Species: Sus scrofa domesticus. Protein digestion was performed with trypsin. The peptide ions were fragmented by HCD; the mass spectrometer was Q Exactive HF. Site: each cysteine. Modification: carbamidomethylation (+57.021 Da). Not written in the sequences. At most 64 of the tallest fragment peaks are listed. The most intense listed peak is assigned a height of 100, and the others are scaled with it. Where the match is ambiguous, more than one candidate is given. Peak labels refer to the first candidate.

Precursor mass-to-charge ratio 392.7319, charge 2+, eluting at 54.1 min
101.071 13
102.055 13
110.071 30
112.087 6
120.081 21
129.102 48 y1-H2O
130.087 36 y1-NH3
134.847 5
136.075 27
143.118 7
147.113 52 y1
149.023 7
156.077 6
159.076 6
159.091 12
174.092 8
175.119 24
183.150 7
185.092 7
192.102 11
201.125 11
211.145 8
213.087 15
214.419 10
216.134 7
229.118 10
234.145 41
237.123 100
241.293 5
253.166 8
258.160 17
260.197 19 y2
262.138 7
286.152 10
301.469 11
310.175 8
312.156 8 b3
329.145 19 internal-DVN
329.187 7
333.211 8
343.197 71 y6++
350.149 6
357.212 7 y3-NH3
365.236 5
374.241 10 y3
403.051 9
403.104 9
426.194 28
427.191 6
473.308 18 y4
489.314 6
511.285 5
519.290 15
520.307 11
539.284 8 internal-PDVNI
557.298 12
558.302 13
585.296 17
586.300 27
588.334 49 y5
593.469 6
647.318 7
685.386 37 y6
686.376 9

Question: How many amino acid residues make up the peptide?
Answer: It contains 7 residues.

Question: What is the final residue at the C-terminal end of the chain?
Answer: K, lysine.

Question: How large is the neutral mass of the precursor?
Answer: 783.449 Da, which is the difference m/z − 1.00728 multiplied by 2.

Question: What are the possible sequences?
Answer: VPDVNIK, 0.99

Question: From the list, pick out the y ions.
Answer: y1, y2, y3, y4, y5 and y6.

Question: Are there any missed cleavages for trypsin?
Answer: It has none.